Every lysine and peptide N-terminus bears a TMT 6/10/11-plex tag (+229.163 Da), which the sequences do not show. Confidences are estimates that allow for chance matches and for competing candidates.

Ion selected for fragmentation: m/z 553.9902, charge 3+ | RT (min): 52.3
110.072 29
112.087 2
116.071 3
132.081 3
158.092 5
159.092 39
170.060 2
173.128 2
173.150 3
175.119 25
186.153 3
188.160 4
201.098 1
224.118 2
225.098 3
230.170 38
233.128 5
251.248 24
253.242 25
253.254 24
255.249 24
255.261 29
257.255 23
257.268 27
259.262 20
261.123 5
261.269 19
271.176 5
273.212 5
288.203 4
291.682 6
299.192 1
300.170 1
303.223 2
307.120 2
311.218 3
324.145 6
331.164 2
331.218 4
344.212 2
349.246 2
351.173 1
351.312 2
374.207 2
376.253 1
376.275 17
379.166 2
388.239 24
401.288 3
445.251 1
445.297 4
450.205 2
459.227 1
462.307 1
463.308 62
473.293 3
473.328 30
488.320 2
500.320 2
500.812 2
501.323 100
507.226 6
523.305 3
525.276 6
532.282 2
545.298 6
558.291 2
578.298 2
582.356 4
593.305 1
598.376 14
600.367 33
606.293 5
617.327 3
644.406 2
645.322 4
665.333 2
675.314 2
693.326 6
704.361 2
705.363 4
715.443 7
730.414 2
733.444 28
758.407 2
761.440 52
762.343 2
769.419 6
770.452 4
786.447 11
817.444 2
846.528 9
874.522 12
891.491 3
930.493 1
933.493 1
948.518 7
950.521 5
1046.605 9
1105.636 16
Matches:
  TGLPYIWHSK: 0.75
  TGLPYLWHSK: 0.15
The I/L forms fit the peaks equally well.
Measured neutral mass: 1658.949 Da
Peak identities (first sequence): 110.072 H immonium, 159.092 W immonium, 225.098 int HS, 230.170 whole tag, 233.128 int PY-CO, 261.123 int PY, 291.682 y3-H2O 2+, 300.170 int IW, 303.223 a1, 324.145 int WH, 331.218 b1, 374.207 int LPY, 376.275 y1, 388.239 b2, 445.297 y2-H2O, 463.308 y2, 473.328 a3, 501.323 b3, 582.356 y3-H2O, 598.376 b4, 600.367 y3, 733.444 a5, 761.440 b5, 769.419 y4-NH3, 786.447 y4, 846.528 a6, 874.522 b6

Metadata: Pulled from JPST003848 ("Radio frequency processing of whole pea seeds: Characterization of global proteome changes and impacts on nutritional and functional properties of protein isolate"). Sample: Lathyrus oleraceus subsp. oleraceus. Sample conditions: material: seed protein isolate. Peptides were produced with trypsin as the protease. Analysis was carried out on Q Exactive.